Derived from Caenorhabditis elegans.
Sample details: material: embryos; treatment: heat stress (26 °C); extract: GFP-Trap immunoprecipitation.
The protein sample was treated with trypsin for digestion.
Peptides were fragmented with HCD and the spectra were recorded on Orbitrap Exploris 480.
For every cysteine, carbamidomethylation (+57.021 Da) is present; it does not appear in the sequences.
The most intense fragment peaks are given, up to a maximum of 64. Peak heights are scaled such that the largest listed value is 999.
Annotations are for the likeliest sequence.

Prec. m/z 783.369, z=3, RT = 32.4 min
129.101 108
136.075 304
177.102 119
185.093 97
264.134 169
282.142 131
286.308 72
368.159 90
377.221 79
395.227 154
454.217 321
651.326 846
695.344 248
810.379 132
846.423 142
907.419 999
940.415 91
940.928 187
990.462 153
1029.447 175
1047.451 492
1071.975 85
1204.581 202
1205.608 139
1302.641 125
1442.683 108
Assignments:
185.093	internal SP
264.134	internal PPS-H2O
282.142	internal PPS
395.227	internal PPSI
454.217	y8^2
651.326	y12^2
695.344	y6
810.379	y7
907.419	y8
1029.447	b11-H2O
1047.451	b11
1204.581	y11
Sequence: KEDSPGASSSTPPSIPDTASNFR
Probability correct: 60%
Other candidates: none